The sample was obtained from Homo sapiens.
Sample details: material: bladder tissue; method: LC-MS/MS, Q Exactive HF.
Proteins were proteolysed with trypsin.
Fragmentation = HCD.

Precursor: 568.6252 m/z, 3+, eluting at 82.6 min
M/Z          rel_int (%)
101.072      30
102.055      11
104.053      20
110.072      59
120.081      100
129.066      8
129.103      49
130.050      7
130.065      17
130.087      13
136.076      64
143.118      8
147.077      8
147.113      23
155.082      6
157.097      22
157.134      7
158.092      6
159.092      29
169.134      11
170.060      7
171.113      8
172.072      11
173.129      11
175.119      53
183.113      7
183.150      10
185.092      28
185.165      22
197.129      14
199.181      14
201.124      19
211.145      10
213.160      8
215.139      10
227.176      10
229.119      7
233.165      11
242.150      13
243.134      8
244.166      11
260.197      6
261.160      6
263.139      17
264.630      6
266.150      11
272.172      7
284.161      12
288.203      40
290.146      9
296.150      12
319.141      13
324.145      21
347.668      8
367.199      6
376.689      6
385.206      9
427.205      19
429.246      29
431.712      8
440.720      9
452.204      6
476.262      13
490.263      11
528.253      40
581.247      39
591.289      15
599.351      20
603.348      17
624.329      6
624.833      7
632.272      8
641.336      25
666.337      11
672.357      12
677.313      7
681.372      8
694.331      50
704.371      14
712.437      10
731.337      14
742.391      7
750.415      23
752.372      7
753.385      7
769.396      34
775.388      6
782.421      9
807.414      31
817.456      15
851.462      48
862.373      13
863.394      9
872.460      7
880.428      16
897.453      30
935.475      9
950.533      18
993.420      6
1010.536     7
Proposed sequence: HWQELIQQLTHDR
Confidence: confident
Other candidates: none in contention
Calculated mass: 1702.8540 Da
Protein match: Lysosomal-trafficking regulator (LYST, Q99698)
Residues: 2922-2934
Precursor neutral mass: 1702.854 Da
Ions assigned: Imm-Q (101.072); Imm-E (102.055); Imm-H (110.072); y1-NH3 (158.092); Imm-W (159.092); y1 (175.119); y4++ (264.630); y2 (290.146); a2 (296.150); b2 (324.145); b5++ (347.668); y6-NH3++ (376.689); y6++ (385.206); y3 (427.205); y7-NH3++ (440.720); b3 (452.204); y4 (528.253); b4 (581.247); y5 (641.336); a5 (666.337); b5 (694.331); y6-NH3 (752.372); y6 (769.396); y12-NH3++ (775.388); b6 (807.414); y7-NH3 (880.428); y7 (897.453); b7 (935.475); y8 (1010.536)